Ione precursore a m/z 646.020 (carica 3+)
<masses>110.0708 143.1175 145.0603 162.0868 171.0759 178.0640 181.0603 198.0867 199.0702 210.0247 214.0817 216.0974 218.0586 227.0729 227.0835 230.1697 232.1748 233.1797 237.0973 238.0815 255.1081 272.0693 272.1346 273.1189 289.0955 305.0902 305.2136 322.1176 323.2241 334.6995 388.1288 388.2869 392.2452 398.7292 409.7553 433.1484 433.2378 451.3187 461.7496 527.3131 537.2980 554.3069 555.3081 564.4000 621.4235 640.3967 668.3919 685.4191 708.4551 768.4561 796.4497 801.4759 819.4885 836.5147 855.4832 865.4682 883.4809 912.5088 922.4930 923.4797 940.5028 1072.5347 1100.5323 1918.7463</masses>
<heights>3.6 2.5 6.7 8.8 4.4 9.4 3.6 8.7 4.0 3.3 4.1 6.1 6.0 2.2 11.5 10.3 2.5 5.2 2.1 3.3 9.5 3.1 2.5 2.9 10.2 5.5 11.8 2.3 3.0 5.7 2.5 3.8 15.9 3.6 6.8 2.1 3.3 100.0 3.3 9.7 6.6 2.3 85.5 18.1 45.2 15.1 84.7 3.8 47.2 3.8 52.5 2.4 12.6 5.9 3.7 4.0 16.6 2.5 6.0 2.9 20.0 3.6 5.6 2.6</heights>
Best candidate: [+304.2071]-SYIQSGC[+57.0215]QSGIK[+304.2071]
Est. probability: 99%
Also possible: none close
Modified residues: a TMTpro tag on the N-terminus, carbamidomethylation on C7 and a TMTpro tag on K12 | Explained intensity: 84% | Protein match: Filaggrin-2 (FLG2, Q5D862) | Residues: 311-322 | Precursor neutral mass: 1935.038 Da
What each peak is:
451.3187  y(1) +K[+304.2071]
564.4000  y(2) +I
621.4235  y(3) +G
708.4551  y(4) +S
836.5147  y(5) +Q
392.2452  b(1) +[+304.2071]-S
555.3081  b(2) +Y
668.3919  b(3) +I
796.4497  b(4) +Q
883.4809  b(5) +S
940.5028  b(6) +G
1100.5323  b(7) +C[+57.0215]
819.4885  y(5)-NH3
409.7553  y(5)-H2O++
537.2980  b(2)-H2O
865.4682  b(5)-H2O
922.4930  b(6)-H2O
923.4797  b(6)-NH3
527.3131  a(2)
640.3967  a(3)
768.4561  a(4)
855.4832  a(5)
912.5088  a(6)
1072.5347  a(7)
145.0603  internal-SG
198.0867  internal-QS-H2O
216.0974  internal-QS
218.0586  internal-GC[+57.0215]
255.1081  internal-QSG-H2O
273.1189  internal-QSG
289.0955  internal-C[+57.0215]Q
305.0902  internal-SGC[+57.0215]
433.1484  internal-QSGC[+57.0215]
305.2136  whole tag

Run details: The specimen is from Rattus norvegicus. Conditions of this sample: material: primary neurons. Digestion protease: trypsin. Data were collected on Orbitrap Exploris 480. Note that fragments of known charge are reported as if singly charged.